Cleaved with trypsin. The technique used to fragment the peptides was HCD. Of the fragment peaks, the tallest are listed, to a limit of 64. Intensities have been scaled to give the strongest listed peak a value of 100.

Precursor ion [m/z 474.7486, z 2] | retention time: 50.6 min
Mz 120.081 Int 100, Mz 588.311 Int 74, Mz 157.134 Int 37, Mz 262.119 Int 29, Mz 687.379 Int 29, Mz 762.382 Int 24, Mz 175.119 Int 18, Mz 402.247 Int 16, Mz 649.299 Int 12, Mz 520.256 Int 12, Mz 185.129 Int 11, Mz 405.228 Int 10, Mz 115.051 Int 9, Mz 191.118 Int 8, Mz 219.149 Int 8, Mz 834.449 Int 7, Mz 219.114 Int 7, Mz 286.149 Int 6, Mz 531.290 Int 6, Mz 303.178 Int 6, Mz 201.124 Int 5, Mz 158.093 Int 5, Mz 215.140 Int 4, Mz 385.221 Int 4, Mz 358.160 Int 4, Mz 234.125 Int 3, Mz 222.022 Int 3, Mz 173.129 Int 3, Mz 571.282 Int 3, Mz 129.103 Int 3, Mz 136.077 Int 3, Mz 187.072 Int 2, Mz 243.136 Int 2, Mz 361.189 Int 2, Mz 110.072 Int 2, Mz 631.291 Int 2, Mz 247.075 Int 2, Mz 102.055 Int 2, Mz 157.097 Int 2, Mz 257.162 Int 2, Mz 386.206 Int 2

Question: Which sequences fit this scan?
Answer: [Carbamyl]-AFVGEVGAR (confidence 99%)

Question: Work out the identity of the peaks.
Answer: {"120.08": "imm(F)", "588.31": "y6", "262.12": "b2", "687.38": "y7", "175.12": "y1", "402.25": "y4", "115.05": "b1", "834.45": "y8", "286.15": "y3-NH3", "531.29": "y5", "303.18": "y3", "158.09": "y1-NH3", "385.22": "y4-NH3", "234.13": "a2", "571.28": "y6-NH3", "129.10": "int. VG-CO", "187.07": "int. GE", "361.19": "b3", "102.06": "imm(E)", "157.10": "int. VG"}
Probable co-eluting peptide: AILEDMVR/2 at m/z 473.76, with b2 185.13, y3 405.23, y4 520.26, y5 649.30, y6 762.38